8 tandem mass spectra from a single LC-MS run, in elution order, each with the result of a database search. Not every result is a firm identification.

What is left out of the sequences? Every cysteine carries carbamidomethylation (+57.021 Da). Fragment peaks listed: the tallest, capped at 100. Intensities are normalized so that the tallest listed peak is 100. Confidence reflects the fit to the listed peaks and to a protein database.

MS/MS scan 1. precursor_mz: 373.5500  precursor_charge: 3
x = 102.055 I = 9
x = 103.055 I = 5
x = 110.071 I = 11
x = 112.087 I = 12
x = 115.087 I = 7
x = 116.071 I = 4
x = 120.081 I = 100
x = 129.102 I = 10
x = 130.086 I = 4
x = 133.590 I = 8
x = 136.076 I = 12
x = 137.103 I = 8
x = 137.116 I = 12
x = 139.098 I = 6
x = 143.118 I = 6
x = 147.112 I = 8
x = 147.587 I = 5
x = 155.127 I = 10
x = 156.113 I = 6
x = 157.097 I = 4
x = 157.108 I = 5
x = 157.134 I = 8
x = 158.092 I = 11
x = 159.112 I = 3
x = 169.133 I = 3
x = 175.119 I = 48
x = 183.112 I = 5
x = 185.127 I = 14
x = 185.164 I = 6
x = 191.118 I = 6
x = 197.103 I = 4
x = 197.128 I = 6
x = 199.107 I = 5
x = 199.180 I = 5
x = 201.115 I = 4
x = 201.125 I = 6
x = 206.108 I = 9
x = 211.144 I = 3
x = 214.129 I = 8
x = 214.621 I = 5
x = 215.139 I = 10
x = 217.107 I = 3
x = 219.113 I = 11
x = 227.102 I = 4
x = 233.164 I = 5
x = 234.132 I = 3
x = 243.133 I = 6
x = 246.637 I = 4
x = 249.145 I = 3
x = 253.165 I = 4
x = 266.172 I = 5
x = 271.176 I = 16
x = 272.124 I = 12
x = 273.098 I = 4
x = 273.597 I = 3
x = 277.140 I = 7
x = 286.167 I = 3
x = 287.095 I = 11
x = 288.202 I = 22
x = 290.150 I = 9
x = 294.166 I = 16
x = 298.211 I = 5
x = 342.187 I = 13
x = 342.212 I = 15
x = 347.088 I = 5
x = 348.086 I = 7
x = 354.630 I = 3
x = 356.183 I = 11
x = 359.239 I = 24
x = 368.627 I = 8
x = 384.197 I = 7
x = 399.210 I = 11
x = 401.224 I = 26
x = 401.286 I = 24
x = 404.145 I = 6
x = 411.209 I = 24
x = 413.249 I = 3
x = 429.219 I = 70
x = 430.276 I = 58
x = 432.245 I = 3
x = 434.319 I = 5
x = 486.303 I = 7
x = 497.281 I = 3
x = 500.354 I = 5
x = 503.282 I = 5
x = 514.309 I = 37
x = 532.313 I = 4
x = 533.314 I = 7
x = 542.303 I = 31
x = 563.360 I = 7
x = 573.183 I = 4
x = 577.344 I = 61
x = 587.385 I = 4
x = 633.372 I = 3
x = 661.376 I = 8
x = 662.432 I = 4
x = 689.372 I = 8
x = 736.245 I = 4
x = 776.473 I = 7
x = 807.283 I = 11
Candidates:
1. RGQSLFAALR: 0.90
Assignments: 175.119 y1, 288.202 y2, 359.239 y3, 430.276 y4, 577.344 y5, 214.129 b2, 342.187 b3, 429.219 b4, 542.303 b5, 689.372 b6, 157.108 y1-H2O, 158.092 y1-NH3, 271.176 y2-NH3, 342.212 y3-NH3, 413.249 y4-NH3, 197.103 b2-NH3, 411.209 b4-H2O, 206.108 b4-H2O++, 401.224 a4, 514.309 a5, 661.376 a6, 157.134 int(AL-CO), 183.112 int(SL-H2O), 185.127 int(AL), 191.118 int(FA-CO), 201.125 int(SL), 219.113 int(FA), 290.150 int(FAA), 112.087 R-NH3 immonium, 120.081 F immonium

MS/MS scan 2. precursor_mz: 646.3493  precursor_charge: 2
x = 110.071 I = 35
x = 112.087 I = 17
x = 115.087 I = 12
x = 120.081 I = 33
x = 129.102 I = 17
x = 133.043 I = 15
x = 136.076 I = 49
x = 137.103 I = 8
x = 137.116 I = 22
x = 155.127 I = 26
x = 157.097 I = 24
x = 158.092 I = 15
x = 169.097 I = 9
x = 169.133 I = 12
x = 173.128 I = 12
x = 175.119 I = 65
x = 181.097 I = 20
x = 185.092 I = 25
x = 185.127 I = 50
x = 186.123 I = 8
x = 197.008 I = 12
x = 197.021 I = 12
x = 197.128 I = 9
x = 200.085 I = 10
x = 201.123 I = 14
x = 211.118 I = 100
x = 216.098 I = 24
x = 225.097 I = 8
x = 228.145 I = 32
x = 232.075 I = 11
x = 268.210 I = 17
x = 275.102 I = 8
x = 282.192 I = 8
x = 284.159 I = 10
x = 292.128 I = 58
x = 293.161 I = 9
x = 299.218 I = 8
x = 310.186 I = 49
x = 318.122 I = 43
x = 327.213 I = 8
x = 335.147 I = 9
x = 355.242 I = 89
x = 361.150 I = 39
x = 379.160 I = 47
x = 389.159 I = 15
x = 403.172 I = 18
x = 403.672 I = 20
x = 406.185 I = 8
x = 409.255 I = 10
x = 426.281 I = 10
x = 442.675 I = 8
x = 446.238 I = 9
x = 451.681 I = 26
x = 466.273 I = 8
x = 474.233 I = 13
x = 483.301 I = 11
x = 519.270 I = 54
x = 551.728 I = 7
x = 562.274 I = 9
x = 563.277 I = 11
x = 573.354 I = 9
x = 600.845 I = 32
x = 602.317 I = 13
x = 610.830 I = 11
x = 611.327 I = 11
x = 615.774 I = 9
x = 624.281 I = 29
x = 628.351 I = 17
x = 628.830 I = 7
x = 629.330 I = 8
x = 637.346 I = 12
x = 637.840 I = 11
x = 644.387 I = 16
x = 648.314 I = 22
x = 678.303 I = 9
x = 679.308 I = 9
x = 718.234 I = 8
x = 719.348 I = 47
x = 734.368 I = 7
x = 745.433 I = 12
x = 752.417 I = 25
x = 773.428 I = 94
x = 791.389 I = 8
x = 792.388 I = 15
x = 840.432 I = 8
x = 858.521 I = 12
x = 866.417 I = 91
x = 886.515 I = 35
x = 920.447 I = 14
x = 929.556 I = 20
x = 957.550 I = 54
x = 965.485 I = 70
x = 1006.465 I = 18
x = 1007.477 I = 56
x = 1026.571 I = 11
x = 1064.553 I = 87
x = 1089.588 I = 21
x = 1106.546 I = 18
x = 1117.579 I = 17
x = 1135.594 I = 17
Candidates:
1. ARVVFAELACR: 0.99
Assignments: 175.119 y1, 335.147 y2, 406.185 y3, 519.270 y4, 648.314 y5, 719.348 y6, 866.417 y7, 965.485 y8, 1064.553 y9, 610.830 y10++, 228.145 b2, 327.213 b3, 426.281 b4, 573.354 b5, 644.387 b6, 773.428 b7, 886.515 b8, 957.550 b9, 1117.579 b10, 158.092 y1-NH3, 318.122 y2-NH3, 389.159 y3-NH3, 602.317 y10-NH3++, 211.118 b2-NH3, 310.186 b3-NH3, 409.255 b4-NH3, 299.218 a3, 745.433 a7, 858.521 a8, 929.556 a9, 1089.588 a10, 637.346 precursor-H2O++, 637.840 precursor-NH3++, 185.127 int(LA), 232.075 int(AC), 355.242 int(RVV), 112.087 R-NH3 immonium, 120.081 F immonium, 133.043 C(cam) immonium, 611.327 y10++ M+1

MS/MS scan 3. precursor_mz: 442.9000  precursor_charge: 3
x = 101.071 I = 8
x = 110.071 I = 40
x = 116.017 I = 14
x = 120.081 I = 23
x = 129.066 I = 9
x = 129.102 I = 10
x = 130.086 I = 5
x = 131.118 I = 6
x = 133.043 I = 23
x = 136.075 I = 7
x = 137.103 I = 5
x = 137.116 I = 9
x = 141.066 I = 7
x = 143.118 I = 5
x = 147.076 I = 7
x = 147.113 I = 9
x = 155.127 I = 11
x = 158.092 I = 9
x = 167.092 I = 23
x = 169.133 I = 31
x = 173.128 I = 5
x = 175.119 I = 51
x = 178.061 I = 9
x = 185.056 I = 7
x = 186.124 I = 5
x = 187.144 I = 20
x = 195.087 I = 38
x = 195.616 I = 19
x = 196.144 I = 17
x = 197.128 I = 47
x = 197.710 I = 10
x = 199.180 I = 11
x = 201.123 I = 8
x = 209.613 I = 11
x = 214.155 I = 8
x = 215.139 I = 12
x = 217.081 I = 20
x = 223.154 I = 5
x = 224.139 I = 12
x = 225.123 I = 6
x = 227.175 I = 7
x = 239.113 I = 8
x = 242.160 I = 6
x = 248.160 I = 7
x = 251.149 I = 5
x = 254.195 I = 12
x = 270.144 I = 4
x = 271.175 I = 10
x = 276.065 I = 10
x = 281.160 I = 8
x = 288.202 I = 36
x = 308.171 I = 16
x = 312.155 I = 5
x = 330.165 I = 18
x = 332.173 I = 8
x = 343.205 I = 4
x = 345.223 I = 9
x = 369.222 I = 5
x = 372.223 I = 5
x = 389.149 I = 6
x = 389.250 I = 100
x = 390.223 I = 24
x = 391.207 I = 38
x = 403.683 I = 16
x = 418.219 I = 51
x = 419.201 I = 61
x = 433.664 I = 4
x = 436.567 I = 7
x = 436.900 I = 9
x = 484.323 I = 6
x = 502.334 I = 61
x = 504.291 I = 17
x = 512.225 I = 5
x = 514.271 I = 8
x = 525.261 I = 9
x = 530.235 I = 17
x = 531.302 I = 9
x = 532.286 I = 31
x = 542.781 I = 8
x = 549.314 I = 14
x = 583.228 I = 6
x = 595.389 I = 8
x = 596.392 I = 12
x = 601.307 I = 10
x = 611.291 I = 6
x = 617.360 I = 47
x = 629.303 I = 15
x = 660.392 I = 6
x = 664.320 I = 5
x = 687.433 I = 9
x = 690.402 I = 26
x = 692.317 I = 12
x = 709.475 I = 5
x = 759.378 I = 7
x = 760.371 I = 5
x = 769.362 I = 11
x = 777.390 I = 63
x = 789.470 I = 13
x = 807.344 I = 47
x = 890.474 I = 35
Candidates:
1. QLGHLCDLTIR at M+1: 0.90
Assignments: 175.119 y1, 288.202 y2, 389.250 y3, 502.334 y4, 617.360 y5, 777.390 y6, 890.474 y7, 514.271 y8++, 542.781 y9++, 549.314 b5, 158.092 y1-NH3, 372.223 y3-NH3, 186.124 y3-H2O++, 484.323 y4-H2O, 759.378 y6-H2O, 760.371 y6-NH3, 224.139 b2-H2O, 225.123 b2-NH3, 281.160 b3-H2O, 418.219 b4-H2O, 419.201 b4-NH3, 209.613 b4-H2O++, 531.302 b5-H2O, 532.286 b5-NH3, 692.317 b6-NH3, 807.344 b7-NH3, 403.683 b7-H2O++, 101.071 a1, 214.155 a2, 271.175 a3, 436.567 precursor-H2O+++, 167.092 int(GH-CO), 187.144 int(LT-CO), 195.087 int(GH), 197.128 int(LT-H2O), 215.139 int(LT), 223.154 int(HL-CO), 251.149 int(HL), 276.065 int(CD), 308.171 int(LGH), 312.155 int(DLT-H2O), 330.165 int(DLT), 389.149 int(LCD), 110.071 H immonium, 133.043 C(cam) immonium, 436.900 precursor-H2O+++ M+1

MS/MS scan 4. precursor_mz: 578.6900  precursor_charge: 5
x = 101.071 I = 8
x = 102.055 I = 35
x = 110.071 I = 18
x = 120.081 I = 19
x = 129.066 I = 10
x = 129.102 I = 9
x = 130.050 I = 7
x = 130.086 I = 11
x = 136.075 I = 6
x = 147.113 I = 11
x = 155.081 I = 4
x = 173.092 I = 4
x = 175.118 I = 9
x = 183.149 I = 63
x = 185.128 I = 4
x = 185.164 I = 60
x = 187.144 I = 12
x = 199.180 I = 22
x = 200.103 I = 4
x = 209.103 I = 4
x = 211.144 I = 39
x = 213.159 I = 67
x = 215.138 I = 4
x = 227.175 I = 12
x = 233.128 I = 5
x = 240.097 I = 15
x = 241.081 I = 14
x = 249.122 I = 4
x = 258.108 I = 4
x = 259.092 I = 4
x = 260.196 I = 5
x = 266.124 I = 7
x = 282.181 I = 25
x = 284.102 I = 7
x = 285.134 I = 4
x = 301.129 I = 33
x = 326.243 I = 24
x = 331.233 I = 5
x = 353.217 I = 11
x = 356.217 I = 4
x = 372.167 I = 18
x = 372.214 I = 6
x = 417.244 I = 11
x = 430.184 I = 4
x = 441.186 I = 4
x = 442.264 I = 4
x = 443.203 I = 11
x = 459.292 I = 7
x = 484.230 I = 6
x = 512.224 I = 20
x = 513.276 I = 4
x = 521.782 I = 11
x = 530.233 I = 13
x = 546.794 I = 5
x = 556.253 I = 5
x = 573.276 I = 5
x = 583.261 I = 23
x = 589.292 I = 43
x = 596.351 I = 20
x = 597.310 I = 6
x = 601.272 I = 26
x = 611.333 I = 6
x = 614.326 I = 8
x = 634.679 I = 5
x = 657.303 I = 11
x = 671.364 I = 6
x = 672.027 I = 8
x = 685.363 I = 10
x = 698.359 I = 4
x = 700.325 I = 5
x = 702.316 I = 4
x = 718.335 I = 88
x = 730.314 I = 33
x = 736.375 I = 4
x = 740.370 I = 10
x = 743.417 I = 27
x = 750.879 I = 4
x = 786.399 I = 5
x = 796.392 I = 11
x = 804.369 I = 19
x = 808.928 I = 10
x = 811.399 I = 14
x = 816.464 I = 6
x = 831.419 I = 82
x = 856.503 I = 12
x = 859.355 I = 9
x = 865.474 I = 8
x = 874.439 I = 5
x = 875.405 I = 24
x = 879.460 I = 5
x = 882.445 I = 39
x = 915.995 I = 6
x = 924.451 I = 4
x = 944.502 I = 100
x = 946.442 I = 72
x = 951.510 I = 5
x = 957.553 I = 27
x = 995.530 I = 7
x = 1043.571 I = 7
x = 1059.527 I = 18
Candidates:
1. YHAASAEEQATIERNPYTIFHQALK at M+1: 0.80
2. YHAASAEEQ[+0.9840]ATIERNPYTIFHQALK: 0.10
Assignments (top candidate): 147.113 y1, 260.196 y2, 331.233 y3, 459.292 y4, 596.351 y5, 743.417 y6, 372.214 y6++, 856.503 y7, 957.553 y8, 808.928 y13++, 865.474 y14++, 915.995 y15++, 951.510 y16++, 634.679 y16+++, 301.129 b2, 372.167 b3, 443.203 b4, 530.233 b5, 601.272 b6, 730.314 b7, 859.355 b8, 430.184 b8++, 129.102 y1-H2O, 130.086 y1-NH3, 442.264 y4-NH3, 512.224 b5-H2O, 583.261 b6-H2O, 573.276 a6, 702.316 a7, 484.230 int(FHQA), 513.276 int(IERN), 101.071 Q immonium, 102.055 E immonium, 110.071 H immonium, 120.081 F immonium, 136.075 Y immonium

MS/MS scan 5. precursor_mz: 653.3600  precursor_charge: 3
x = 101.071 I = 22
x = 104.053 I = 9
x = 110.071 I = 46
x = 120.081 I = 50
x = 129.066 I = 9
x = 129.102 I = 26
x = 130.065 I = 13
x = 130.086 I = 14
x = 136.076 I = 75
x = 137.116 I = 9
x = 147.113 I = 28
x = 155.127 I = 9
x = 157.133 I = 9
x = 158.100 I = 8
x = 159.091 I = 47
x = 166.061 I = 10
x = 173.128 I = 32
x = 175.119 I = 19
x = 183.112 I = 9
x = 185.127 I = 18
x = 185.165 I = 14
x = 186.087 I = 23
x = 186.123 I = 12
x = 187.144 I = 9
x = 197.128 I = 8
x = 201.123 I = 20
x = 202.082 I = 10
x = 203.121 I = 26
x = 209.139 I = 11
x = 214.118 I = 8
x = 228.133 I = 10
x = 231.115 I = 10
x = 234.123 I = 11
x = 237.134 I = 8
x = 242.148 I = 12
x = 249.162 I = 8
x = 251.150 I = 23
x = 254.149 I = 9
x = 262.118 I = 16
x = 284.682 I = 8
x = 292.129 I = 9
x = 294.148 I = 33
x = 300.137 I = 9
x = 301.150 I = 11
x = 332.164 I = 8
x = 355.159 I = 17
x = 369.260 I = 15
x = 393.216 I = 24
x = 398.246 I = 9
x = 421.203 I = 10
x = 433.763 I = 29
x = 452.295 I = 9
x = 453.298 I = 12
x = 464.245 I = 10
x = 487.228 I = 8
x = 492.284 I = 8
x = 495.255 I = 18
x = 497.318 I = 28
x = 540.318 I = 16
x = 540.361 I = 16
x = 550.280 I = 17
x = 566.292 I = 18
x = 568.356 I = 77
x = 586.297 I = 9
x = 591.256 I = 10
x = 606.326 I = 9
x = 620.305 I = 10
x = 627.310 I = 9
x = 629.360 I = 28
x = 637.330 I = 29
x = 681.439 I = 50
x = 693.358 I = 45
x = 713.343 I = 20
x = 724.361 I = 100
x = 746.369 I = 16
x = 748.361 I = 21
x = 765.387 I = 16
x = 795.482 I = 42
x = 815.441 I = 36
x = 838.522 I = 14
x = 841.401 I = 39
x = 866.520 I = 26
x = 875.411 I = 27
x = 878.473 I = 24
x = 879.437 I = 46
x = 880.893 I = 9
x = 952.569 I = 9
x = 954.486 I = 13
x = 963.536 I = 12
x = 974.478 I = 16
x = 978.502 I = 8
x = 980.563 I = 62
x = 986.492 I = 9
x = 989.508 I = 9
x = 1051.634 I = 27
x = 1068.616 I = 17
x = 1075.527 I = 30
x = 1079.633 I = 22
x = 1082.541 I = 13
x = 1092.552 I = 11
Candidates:
1. RIVQALNANVWSNVVM[+15.9949]K: 0.99
Assignments: 147.113 y1, 294.148 y2, 393.216 y3, 492.284 y4, 606.326 y5, 693.358 y6, 879.437 y7, 978.502 y8, 1092.552 y9, 369.260 b3, 497.318 b4, 249.162 b4++, 568.356 b5, 284.682 b5++, 681.439 b6, 795.482 b7, 398.246 b7++, 866.520 b8, 433.763 b8++, 980.563 b9, 1079.633 b10, 540.318 b10++, 129.102 y1-H2O, 130.086 y1-NH3, 629.360 y6-CH4SO, 815.441 y7-CH4SO, 1075.527 y9-NH3, 963.536 b9-NH3, 540.361 a5, 838.522 a8, 952.569 a9, 1051.634 a10, 301.150 int(SNV), 487.228 int(NVWS), 101.071 Q immonium, 104.053 M immonium, 159.091 W immonium

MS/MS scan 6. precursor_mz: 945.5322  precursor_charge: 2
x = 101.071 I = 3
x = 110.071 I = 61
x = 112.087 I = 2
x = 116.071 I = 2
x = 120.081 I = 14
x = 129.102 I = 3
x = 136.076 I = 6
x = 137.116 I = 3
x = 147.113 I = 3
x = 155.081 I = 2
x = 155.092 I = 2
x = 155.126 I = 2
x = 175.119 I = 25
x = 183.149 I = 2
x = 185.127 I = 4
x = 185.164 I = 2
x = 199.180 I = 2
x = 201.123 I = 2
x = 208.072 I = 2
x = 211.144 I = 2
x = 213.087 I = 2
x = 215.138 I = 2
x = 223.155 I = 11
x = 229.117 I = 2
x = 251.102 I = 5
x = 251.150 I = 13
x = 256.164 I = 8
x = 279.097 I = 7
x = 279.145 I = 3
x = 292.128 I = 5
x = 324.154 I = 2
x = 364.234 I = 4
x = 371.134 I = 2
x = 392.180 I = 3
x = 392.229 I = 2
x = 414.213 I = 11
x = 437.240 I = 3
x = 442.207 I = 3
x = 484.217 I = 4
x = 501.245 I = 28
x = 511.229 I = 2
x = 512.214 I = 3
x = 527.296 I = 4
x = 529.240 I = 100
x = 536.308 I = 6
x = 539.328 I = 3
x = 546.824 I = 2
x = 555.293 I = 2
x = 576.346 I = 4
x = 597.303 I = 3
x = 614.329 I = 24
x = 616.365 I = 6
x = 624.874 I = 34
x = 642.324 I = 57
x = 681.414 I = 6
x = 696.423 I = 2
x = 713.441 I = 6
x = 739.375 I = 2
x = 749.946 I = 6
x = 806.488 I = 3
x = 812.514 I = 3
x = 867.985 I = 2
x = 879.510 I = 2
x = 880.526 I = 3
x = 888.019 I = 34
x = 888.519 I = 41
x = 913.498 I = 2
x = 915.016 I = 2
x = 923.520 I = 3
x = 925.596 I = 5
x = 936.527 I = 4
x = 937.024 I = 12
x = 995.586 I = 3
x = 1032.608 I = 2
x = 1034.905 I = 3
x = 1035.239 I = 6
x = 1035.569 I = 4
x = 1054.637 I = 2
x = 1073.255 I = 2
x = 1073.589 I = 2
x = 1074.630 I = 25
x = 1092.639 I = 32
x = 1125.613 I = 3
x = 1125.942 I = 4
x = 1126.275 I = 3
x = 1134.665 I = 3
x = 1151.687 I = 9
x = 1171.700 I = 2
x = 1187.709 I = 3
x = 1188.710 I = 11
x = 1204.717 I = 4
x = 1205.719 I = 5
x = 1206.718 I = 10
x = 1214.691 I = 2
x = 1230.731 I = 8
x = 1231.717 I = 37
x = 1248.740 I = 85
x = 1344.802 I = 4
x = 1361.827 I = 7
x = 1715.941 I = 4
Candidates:
1. DYLHLPPEIVPATLRR: 0.99
Assignments: 175.119 y1, 713.441 y6, 812.514 y7, 925.596 y8, 1054.637 y9, 1151.687 y10, 576.346 y10++, 1248.740 y11, 624.874 y11++, 1361.827 y12, 681.414 y12++, 749.946 y13++, 806.488 y14++, 888.019 y15++, 279.097 b2, 392.180 b3, 529.240 b4, 642.324 b5, 739.375 b6, 1715.941 b15, 1134.665 y10-NH3, 1230.731 y11-H2O, 1231.717 y11-NH3, 616.365 y11-NH3++, 1344.802 y12-NH3, 879.510 y15-NH3++, 511.229 b4-H2O, 251.102 a2, 501.245 a4, 614.329 a5, 936.527 precursor-H2O++, 937.024 precursor-NH3++, 183.149 int(LP-CO), 211.144 int(LP), 215.138 int(TL), 223.155 int(LH-CO), 251.150 int(LH), 324.154 int(PPE), 364.234 int(LHL), 414.213 int(YLH), 437.240 int(LPPE), 527.296 int(YLHL), 536.308 int(PPEIV), 539.328 int(PATLR), 110.071 H immonium, 112.087 R-NH3 immonium, 136.076 Y immonium, 888.519 y15++ M+1

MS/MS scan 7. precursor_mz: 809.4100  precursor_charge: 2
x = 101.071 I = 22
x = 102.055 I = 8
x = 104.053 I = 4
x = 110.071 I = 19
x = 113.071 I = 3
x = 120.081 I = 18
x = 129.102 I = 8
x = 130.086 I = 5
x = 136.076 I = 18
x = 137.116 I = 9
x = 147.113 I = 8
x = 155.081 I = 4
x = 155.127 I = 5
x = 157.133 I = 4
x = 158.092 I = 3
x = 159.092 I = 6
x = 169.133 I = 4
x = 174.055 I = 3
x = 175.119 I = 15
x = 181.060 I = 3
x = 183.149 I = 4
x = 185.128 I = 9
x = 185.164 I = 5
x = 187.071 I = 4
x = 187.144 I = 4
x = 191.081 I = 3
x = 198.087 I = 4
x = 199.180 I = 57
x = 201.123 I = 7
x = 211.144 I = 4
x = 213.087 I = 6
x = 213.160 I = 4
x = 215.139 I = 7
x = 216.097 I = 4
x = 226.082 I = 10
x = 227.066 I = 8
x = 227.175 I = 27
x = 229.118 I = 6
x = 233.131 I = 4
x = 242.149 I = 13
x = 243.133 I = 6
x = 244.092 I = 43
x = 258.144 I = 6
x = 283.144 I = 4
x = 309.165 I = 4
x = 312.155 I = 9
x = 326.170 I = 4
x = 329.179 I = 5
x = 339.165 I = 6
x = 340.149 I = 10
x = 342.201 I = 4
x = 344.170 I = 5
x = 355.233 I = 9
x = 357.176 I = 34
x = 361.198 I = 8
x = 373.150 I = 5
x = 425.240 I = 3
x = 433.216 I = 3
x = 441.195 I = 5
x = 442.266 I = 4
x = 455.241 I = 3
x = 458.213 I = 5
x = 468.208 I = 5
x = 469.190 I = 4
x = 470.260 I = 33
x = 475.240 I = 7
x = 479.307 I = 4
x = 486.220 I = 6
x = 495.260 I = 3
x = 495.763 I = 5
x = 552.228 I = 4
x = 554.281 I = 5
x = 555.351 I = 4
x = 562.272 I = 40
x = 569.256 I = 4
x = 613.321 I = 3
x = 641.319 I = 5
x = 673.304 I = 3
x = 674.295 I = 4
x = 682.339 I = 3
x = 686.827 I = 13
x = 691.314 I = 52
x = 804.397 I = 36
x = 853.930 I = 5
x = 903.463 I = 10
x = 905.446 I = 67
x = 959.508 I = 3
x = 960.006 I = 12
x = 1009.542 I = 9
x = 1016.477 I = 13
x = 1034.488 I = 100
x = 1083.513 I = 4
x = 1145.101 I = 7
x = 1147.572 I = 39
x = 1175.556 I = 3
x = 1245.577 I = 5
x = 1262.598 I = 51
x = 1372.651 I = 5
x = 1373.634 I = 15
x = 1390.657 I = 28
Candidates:
1. IIQDIETIESNWR at M+1: 0.90
Assignments: 175.119 y1, 361.198 y2, 475.240 y3, 562.272 y4, 691.314 y5, 804.397 y6, 905.446 y7, 1034.488 y8, 1147.572 y9, 1262.598 y10, 1390.657 y11, 227.175 b2, 355.233 b3, 470.260 b4, 158.092 y1-NH3, 344.170 y2-NH3, 458.213 y3-NH3, 673.304 y5-H2O, 674.295 y5-NH3, 1016.477 y8-H2O, 1245.577 y10-NH3, 1372.651 y11-H2O, 1373.634 y11-NH3, 686.827 y11-H2O++, 199.180 a2, 442.266 a4, 187.144 int(TI-CO), 201.123 int(DI-CO), 215.139 int(TI), 216.097 int(QD-CO), 229.118 int(DI), 242.149 int(IQ), 243.133 int(IE), 244.092 int(QD), 357.176 int(IQD), 486.220 int(QDIE), 101.071 Q immonium, 102.055 E immonium, 159.092 W immonium

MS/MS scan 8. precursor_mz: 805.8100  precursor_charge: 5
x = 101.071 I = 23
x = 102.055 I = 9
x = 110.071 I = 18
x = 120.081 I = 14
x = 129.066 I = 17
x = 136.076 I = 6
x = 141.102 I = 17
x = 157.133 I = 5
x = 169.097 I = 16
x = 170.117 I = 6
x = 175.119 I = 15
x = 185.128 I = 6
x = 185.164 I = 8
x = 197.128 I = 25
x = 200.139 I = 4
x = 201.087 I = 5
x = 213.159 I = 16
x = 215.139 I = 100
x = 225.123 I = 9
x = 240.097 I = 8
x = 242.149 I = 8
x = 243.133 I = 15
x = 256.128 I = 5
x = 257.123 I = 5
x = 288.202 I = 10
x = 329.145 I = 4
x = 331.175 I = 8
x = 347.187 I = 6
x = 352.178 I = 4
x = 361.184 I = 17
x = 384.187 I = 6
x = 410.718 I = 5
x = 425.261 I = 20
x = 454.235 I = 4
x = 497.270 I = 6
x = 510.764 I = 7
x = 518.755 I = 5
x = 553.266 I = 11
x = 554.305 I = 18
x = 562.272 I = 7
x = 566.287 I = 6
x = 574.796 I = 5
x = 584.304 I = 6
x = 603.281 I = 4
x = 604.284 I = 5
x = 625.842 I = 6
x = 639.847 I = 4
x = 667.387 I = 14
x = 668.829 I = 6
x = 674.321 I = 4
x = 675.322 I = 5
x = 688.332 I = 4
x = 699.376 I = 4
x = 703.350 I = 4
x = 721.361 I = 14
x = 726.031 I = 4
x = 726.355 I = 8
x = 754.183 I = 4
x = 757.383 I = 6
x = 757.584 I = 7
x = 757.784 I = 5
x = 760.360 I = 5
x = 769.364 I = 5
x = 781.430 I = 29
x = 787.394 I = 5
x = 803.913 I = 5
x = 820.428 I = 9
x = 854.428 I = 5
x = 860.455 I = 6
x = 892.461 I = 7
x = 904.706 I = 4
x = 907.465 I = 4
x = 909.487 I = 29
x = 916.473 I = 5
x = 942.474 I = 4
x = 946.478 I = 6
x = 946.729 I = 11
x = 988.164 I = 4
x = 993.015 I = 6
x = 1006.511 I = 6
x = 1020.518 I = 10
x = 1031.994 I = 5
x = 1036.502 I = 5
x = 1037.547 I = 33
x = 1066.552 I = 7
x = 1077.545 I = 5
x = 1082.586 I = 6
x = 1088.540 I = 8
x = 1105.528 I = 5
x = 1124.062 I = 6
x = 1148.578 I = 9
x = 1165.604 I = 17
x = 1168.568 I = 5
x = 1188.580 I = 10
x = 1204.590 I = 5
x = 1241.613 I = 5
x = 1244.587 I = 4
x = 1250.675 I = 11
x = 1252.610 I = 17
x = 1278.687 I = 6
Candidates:
1. EIPASQLSHVSESVNNSIFHQIAEQLQQQNLEHLR at M+1: 0.40
2. EIPASQLSHVSESVN[+0.9840]NSIFHQIAEQLQQQNLEHLR: 0.15
3. EIPASQLSHVSESVNN[+0.9840]SIFHQIAEQLQQQNLEHLR: 0.15
4. EIPASQ[+0.9840]LSHVSESVNNSIFHQIAEQLQQQNLEHLR: 0.15
Assignments (top candidate): 175.119 y1, 288.202 y2, 425.261 y3, 554.305 y4, 667.387 y5, 781.430 y6, 909.487 y7, 1037.547 y8, 1165.604 y9, 1278.687 y10, 639.847 y10++, 803.913 y13++, 860.455 y14++, 993.015 y16++, 1066.552 y17++, 988.164 y25+++, 243.133 b2, 726.355 b20+++, 892.461 y7-NH3, 510.764 y8-NH3++, 1148.578 y9-NH3, 574.796 y9-NH3++, 225.123 b2-H2O, 566.287 b11-H2O++, 102.055 a1, 215.139 a2, 141.102 int(PA-CO), 157.133 int(IA-CO), 169.097 int(PA), 185.128 int(IA), 201.087 int(AE), 242.149 int(QL), 256.128 int(PAS), 257.123 int(QQ), 329.145 int(AEQ), 384.187 int(PASQ), 497.270 int(PASQL), 584.304 int(PASQLS), 101.071 Q immonium, 110.071 H immonium, 120.081 F immonium

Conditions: The biological source of the sample is Homo sapiens. Experimental condition: strain: HEK293; material: cells; extract: total proteome; method: SILAC labelling; fraction: 14. The enzyme used for digestion was trypsin. Ions fragmented via HCD.